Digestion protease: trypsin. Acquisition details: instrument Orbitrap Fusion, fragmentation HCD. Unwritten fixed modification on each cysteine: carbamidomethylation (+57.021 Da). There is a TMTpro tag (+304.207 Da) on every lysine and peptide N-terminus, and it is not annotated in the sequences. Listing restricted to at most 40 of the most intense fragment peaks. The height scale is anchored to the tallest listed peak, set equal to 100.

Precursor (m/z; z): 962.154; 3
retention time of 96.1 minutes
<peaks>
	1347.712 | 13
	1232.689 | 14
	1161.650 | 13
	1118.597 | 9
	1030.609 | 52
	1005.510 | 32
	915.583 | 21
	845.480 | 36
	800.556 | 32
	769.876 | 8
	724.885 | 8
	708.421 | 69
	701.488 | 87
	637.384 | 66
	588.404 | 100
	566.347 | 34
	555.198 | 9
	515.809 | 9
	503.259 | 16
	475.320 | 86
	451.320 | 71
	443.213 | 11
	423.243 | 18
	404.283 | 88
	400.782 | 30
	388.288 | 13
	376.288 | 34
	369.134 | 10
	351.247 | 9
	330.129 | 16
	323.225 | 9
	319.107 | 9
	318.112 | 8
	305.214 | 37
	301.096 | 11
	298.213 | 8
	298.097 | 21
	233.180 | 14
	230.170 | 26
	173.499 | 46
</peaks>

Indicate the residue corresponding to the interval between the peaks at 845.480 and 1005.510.
The spacing of 160.030 matches cysteine (C) with carbamidomethylation, whose residue mass is 160.031.

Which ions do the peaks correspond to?
y1 (451.320), y2 (566.347), y3 (637.384), y4 (708.421), y5 (845.480), y5 2+ (423.243), y6 (1005.510), y6 2+ (503.259), y7 (1118.597), b1 (404.283), b2 (475.320), b3 (588.404), b4 (701.488), b5 (800.556), b6 (915.583), b7 (1030.609), b8 (1161.650), b9 (1232.689), b10 (1347.712), a1 (376.288), internal-CH (298.097), internal-AIL (298.213), internal-TCG-H2O (301.096), internal-DMA (318.112), internal-TCG (319.107), internal-VDD (330.129), internal-CHA (369.134), internal-LVDD (443.213), whole tag (305.214)

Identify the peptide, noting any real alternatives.
VAILVDDMADTCGTICHAADK
How sure: 99%

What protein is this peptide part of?
Ribose-phosphate pyrophosphokinase 1 (Prps1, P60892), residues 215 to 235; number of other genes with the same peptide: 2.

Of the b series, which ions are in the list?
b1, b2, b3, b4, b5, b6, b7, b8, b9 and b10.

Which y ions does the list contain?
y1, y2, y3, y4, y5, y6 and y7.

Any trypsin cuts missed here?
None present.